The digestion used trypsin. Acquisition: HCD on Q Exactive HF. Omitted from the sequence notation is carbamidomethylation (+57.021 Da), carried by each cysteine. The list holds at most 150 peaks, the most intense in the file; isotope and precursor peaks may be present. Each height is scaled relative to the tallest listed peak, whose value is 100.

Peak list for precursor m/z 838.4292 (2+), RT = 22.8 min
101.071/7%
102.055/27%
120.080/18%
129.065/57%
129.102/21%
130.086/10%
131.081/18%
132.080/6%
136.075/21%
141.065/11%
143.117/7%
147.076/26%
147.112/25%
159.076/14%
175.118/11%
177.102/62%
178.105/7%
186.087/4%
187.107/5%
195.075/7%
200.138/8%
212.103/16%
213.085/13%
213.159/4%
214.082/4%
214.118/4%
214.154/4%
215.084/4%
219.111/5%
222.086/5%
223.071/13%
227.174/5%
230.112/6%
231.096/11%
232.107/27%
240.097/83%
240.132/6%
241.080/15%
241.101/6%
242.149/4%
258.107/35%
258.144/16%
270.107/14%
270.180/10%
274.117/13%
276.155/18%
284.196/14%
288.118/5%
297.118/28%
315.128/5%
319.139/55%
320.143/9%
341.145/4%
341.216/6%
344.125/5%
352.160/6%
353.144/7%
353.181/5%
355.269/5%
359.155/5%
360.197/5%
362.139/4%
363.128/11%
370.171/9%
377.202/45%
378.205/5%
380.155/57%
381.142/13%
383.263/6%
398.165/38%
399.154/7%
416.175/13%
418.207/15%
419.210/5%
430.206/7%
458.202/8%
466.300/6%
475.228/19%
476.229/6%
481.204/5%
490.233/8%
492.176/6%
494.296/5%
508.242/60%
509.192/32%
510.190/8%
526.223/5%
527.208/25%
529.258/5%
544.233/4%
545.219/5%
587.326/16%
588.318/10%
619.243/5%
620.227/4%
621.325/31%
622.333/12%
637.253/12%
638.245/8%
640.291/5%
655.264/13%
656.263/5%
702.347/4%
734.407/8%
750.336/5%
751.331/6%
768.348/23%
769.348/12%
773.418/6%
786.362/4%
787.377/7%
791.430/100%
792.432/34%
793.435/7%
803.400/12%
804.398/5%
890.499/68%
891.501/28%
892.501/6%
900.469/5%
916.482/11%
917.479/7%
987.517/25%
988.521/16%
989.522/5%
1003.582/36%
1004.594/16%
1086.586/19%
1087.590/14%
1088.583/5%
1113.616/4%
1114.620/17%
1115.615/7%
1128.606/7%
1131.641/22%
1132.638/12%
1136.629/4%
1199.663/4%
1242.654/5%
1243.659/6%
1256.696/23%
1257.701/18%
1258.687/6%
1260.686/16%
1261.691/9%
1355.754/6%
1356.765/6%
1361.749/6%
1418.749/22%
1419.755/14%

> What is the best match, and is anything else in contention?
EQGTEQLVGLIMTEK [0.99]

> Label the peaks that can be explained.
101.071 -> imm. Q; 102.055 -> a1; 129.102 -> y1-H2O; 130.086 -> y1-NH3; 131.081 -> internal-GT-CO; 141.065 -> internal-GT-H2O; 147.112 -> y1; 159.076 -> internal-GT; 186.087 -> internal-QG; 213.085 -> internal-TE-H2O; 213.159 -> internal-LV; 214.154 -> internal-QL-CO; 227.174 -> internal-LI; 230.112 -> a2; 231.096 -> internal-TE; 240.097 -> b2-H2O; 241.080 -> b2-NH3; 241.101 -> b2-H2O M+1; 242.149 -> internal-QL; 258.107 -> b2; 258.144 -> y2-H2O; 270.107 -> internal-GTE-H2O; 270.180 -> internal-LVG; 276.155 -> y2; 284.196 -> internal-GLI; 288.118 -> internal-GTE; 297.118 -> b3-H2O; 315.128 -> b3; 341.145 -> internal-TEQ-H2O; 341.216 -> internal-QLV; 344.125 -> internal-MTE-H2O; 359.155 -> internal-TEQ; 362.139 -> internal-MTE; 377.202 -> y3; 378.205 -> y3 M+1; 383.263 -> internal-LVGL; 398.165 -> b4-H2O; 399.154 -> b4-NH3; 416.175 -> b4; 490.233 -> y4-H2O; 508.242 -> y4; 527.208 -> b5-H2O; 545.219 -> b5; 621.325 -> y5; 622.333 -> y5 M+1; 655.264 -> b6-H2O; 656.263 -> b6-H2O M+1; 734.407 -> y6; 768.348 -> b7-H2O; 769.348 -> b7-H2O M+1; 773.418 -> y7-H2O; 786.362 -> b7; 791.430 -> y7; 792.432 -> y7 M+1; 793.435 -> y7 M+2; 890.499 -> y8; 891.501 -> y8 M+1; 892.501 -> y8 M+2; 1003.582 -> y9; 1004.594 -> y9 M+1; 1114.620 -> y10-NH3; 1115.615 -> y10-NH3 M+1; 1131.641 -> y10; 1132.638 -> y10 M+1; 1243.659 -> y11-NH3; 1260.686 -> y11; 1261.691 -> y11 M+1; 1418.749 -> y13; 1419.755 -> y13 M+1

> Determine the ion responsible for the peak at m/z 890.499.
That's y8 at m/z 890.499, in other words the last 8 residues (VGLIMTEK), charge 1+.

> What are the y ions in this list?
y1, y2, y3, y4, y5, y6, y7, y8, y9, y10, y11 and y13.